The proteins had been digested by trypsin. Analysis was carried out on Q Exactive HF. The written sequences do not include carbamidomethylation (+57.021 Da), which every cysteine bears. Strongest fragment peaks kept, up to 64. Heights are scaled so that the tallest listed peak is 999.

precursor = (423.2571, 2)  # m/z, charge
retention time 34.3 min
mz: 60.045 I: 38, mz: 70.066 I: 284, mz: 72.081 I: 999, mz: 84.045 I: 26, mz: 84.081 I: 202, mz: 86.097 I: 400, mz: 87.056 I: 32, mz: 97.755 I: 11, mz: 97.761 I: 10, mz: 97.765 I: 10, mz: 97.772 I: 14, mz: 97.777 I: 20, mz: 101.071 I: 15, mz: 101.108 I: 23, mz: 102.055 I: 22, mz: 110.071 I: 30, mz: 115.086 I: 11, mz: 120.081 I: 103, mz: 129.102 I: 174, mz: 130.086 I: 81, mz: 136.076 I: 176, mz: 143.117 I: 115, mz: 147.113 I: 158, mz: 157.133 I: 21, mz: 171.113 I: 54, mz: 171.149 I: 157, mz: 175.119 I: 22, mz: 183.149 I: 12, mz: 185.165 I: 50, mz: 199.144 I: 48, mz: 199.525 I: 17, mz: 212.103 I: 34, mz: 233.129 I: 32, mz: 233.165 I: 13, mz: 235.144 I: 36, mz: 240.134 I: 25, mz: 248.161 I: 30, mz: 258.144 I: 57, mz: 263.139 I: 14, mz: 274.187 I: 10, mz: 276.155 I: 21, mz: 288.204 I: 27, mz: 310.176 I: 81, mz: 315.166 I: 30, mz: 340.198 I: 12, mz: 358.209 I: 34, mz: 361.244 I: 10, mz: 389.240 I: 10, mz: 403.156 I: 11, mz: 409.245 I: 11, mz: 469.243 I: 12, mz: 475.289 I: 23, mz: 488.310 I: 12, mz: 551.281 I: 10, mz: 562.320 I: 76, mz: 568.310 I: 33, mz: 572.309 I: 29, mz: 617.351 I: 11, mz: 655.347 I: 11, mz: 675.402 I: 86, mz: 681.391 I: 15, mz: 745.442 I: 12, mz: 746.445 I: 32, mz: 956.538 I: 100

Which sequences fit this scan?
* VALSNLTK	99%

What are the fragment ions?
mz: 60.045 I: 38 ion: immonium S, mz: 70.066 I: 284 ion: unknown, mz: 72.081 I: 999 ion: immonium V, mz: 84.045 I: 26 ion: unknown, mz: 84.081 I: 202 ion: immonium K-17, mz: 86.097 I: 400 ion: immonium L/I, mz: 87.056 I: 32 ion: immonium N, mz: 97.755 I: 11 ion: unknown, mz: 97.761 I: 10 ion: unknown, mz: 97.765 I: 10 ion: unknown, mz: 97.772 I: 14 ion: unknown, mz: 97.777 I: 20 ion: unknown, mz: 101.071 I: 15 ion: unknown, mz: 101.108 I: 23 ion: immonium K, mz: 102.055 I: 22 ion: unknown, mz: 110.071 I: 30 ion: unknown, mz: 115.086 I: 11 ion: unknown, mz: 120.081 I: 103 ion: unknown, mz: 129.102 I: 174 ion: y1-18, mz: 130.086 I: 81 ion: y1-17, mz: 136.076 I: 176 ion: unknown, mz: 143.117 I: 115 ion: a2, mz: 147.113 I: 158 ion: y1, mz: 157.133 I: 21 ion: unknown, mz: 171.113 I: 54 ion: b2, mz: 171.149 I: 157 ion: unknown, mz: 175.119 I: 22 ion: unknown, mz: 183.149 I: 12 ion: unknown, mz: 185.165 I: 50 ion: unknown, mz: 199.144 I: 48 ion: unknown, mz: 199.525 I: 17 ion: unknown, mz: 212.103 I: 34 ion: unknown, mz: 233.129 I: 32 ion: unknown, mz: 233.165 I: 13 ion: unknown, mz: 235.144 I: 36 ion: unknown, mz: 240.134 I: 25 ion: unknown, mz: 248.161 I: 30 ion: y2, mz: 258.144 I: 57 ion: unknown, mz: 263.139 I: 14 ion: unknown, mz: 274.187 I: 10 ion: unknown, mz: 276.155 I: 21 ion: unknown, mz: 288.204 I: 27 ion: unknown, mz: 310.176 I: 81 ion: unknown, mz: 315.166 I: 30 ion: internal LSN, mz: 340.198 I: 12 ion: unknown, mz: 358.209 I: 34 ion: unknown, mz: 361.244 I: 10 ion: y3, mz: 389.240 I: 10 ion: unknown, mz: 403.156 I: 11 ion: unknown, mz: 409.245 I: 11 ion: unknown, mz: 469.243 I: 12 ion: unknown, mz: 475.289 I: 23 ion: y4, mz: 488.310 I: 12 ion: unknown, mz: 551.281 I: 10 ion: unknown, mz: 562.320 I: 76 ion: y5, mz: 568.310 I: 33 ion: unknown, mz: 572.309 I: 29 ion: unknown, mz: 617.351 I: 11 ion: unknown, mz: 655.347 I: 11 ion: unknown, mz: 675.402 I: 86 ion: y6, mz: 681.391 I: 15 ion: b7-18, mz: 745.442 I: 12 ion: unknown, mz: 746.445 I: 32 ion: y7, mz: 956.538 I: 100 ion: unknown
Likely co-fragmented peptide: VVLPNKEVIEK, 3+, precursor 423.26. Ions: b2 199.144, y2 276.155, y3 389.240, y4 488.310, y5 617.351, y6 745.442, y8 956.538